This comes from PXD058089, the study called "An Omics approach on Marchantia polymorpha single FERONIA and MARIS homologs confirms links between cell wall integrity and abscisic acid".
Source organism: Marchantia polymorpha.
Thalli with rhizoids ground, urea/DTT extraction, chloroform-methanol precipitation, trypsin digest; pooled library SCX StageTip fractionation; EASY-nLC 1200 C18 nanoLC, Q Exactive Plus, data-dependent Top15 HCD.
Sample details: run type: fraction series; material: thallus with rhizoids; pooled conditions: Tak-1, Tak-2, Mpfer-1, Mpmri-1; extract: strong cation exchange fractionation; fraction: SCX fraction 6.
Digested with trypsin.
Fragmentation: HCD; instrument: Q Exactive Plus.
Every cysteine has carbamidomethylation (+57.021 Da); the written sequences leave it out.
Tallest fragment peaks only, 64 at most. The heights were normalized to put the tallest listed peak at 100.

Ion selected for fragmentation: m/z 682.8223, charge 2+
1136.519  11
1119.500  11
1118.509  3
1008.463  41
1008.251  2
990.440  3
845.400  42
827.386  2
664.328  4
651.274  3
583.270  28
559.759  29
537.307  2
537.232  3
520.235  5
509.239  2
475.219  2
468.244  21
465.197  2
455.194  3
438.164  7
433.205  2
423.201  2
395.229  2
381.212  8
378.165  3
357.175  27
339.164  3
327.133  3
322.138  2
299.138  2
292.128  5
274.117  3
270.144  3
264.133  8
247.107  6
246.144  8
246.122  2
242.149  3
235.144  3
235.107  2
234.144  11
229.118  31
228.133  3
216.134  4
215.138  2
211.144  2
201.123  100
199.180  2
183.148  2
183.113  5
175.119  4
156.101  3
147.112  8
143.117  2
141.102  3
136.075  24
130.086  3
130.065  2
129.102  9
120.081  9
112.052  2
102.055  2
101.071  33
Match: DIQYYVDSFSK 0.99
PTMs: none; Molecular formula: C63H89N13O21; Monoisotopic mass: 1363.6296 Da; Precursor mass error: +0.3 ppm; Explained intensity: 85%; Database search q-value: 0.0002; Protein: soluble epoxide hydrolase (AXG93_146s1290, A0A176W9H0); Position in protein: 303-313; Taxon: Marchantia polymorpha; Stretches of unproven order: D1-I2, Y5-V6
Matched peaks:
1136.519  11 [y9+]
1119.500  11 [y9-NH3+]
1118.509  3 [y9-H2O+]
1008.463  41 [y8+]
1008.251  2 [?]
990.440  3 [?]
845.400  42 [y7+]
827.386  2 [y7-H2O+]
664.328  4 [y6-H2O+]
651.274  3 [?]
583.270  28 [y5+]
559.759  29 [y9-H2O++]
537.307  2 [?]
537.232  3 [?]
520.235  5 [b4+]
509.239  2 [?]
475.219  2 [?]
468.244  21 [y4+]
465.197  2 [int. YVDS]
455.194  3 [int. QYY]
438.164  7 [?]
433.205  2 [?]
423.201  2 [y7++]
395.229  2 [?]
381.212  8 [y3+]
378.165  3 [int. YVD]
357.175  27 [b3+]
339.164  3 [b3-H2O+]
327.133  3 [int. YY]
322.138  2 [int. SFS]
299.138  2 [int. YY-CO]
292.128  5 [int. QY]
274.117  3 [?]
270.144  3 [?]
264.133  8 [int. QY-CO]
247.107  6 [?]
246.144  8 [?]
246.122  2 [?]
242.149  3 [int. IQ]
235.144  3 [?]
235.107  2 [int. SF]
234.144  11 [y2+]
229.118  31 [b2+]
228.133  3 [?]
216.134  4 [y2-H2O+]
215.138  2 [?]
211.144  2 [?]
201.123  100 [a2+]
199.180  2 [?]
183.148  2 [?]
183.113  5 [?]
175.119  4 [?]
156.101  3 [?]
147.112  8 [y1+]
143.117  2 [?]
141.102  3 [?]
136.075  24 [Imm-Y]
130.086  3 [y1-NH3+]
130.065  2 [?]
129.102  9 [y1-H2O+]
120.081  9 [Imm-F]
112.052  2 [?]
102.055  2 [?]
101.071  33 [Imm-Q]